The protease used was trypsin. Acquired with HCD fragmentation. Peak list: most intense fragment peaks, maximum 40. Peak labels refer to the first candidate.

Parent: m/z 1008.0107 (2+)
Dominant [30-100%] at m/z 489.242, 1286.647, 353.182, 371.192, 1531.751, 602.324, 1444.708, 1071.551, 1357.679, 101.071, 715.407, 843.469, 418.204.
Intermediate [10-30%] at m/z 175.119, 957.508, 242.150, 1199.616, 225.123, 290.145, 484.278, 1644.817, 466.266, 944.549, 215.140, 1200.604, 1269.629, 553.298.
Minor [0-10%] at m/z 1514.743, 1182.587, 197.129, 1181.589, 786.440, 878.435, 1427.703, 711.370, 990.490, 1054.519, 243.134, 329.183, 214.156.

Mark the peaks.
175.12,y(1) +R
290.15,y(2) +D
418.20,y(3) +Q
489.24,y(4) +A
602.32,y(5) +I
715.41,y(6) +I
786.44,y(7) +A
843.47,y(8) +G
957.51,y(9) +N
1071.55,y(10) +N
1199.62,y(11) +Q
1286.65,y(12) +S
1357.68,y(13) +A
1444.71,y(14) +S
1531.75,y(15) +S
1644.82,y(16) +L
243.13,b(2) +EL
371.19,b(3) +Q
484.28,b(4) +L
1054.52,y(10)-17
1181.59,y(11)-18
1182.59,y(11)-17
1269.63,y(12)-17
878.44,y(17)-17^2
225.12,b(2)-18
353.18,b(3)-18
466.27,b(4)-18
553.30,b(5)-18
711.37,b(7)-18
215.14,a(2)
214.16,internal LQ-28
242.15,internal LQ
329.18,internal QLS
101.07,imm Q

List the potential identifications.
ELQLSSASQNNGAIIAQDR
Confidence in the match: 99%